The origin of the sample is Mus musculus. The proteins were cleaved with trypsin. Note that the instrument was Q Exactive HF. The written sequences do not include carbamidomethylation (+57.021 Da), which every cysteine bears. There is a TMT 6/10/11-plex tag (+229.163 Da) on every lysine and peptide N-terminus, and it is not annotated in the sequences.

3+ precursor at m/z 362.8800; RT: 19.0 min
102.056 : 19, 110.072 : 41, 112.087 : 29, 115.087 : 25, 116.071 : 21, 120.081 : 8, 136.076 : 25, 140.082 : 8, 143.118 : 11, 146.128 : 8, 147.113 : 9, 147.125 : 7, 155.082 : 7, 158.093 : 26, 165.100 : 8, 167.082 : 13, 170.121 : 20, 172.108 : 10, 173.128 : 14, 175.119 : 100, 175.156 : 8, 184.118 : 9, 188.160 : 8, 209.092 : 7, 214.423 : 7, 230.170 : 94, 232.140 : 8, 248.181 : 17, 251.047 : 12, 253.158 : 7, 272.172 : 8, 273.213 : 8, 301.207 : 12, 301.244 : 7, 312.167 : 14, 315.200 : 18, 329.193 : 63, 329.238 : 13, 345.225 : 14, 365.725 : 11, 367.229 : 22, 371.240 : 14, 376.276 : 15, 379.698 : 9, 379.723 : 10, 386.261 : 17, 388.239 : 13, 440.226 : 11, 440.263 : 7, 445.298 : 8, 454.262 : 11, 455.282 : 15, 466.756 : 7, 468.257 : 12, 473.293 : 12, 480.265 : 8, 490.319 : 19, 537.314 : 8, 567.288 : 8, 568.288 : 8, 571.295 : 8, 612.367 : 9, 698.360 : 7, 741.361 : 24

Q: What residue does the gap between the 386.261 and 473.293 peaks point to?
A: The gap equals 87.032 and corresponds to serine (S), which has a residue mass of 87.032.

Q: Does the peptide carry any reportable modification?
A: The answer is no.

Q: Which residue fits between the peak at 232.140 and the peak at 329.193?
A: The observed gap, 97.053, agrees with the residue mass of proline (P), 97.053.

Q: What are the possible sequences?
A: VGSREPGR [0.99]

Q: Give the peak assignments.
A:
102.056	imm E
112.087	imm R-NH3
158.093	y1-NH3
165.100	y3^2+
175.119	y1
230.170	tag ion
232.140	y2
301.244	a1
312.167	y3-NH3
315.200	b4^2+
329.193	y3
329.238	b1
379.698	y7^2+
379.723	b5^2+
386.261	b2
440.226	y4-H2O
445.298	a3
455.282	b3-H2O
473.293	b3
612.367	b4-NH3
741.361	y7-NH3

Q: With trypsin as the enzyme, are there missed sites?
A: missed=1; after R4.

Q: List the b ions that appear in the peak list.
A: b1, b2, b3, b4 and b5.

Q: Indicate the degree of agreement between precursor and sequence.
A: We calculate m/z 362.8788, so the error is +3.4 ppm.

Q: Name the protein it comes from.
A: Striated muscle-specific serine/threonine-protein kinase (Speg, Q62407), residues 2028 to 2035.